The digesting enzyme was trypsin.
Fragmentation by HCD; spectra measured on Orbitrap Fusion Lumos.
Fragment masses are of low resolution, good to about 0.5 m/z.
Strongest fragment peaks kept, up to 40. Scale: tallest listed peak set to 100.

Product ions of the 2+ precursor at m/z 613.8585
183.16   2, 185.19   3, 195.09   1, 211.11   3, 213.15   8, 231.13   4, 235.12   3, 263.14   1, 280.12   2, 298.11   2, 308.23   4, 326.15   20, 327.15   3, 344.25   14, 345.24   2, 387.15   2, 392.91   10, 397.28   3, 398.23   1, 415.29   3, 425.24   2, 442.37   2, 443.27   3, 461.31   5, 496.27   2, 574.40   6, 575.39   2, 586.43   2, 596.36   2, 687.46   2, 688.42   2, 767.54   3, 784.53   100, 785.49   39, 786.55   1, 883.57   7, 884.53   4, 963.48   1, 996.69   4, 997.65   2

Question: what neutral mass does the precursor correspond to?
1225.702 Da, i.e. (m/z − 1.00728) × 2.

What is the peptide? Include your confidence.
ETLVPLITGQR
Estimated confidence: secure

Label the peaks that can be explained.
784.53 (y7), 785.49 (y7+i), 326.15 (b3-H2O), 344.25 (b3), 392.91 (y7²⁺), 213.15 (b2-H2O), 883.57 (y8), 574.40 (y5), 461.31 (y4), 884.53 (y8+i), 231.13 (b2), 996.69 (y9), 767.54 (y7-NH3), 415.29 (a4), 997.65 (y9+i), 687.46 (y6), 575.39 (y5+i), 425.24 (b4-H2O)

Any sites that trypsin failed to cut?
None present.

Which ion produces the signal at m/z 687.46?
m/z 687.46 is identified as y6, representing the last 6 residues (LITGQR), charge 1+.

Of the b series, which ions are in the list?
b2 and b3.

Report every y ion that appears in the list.
y4, y5, y6, y7, y8 and y9.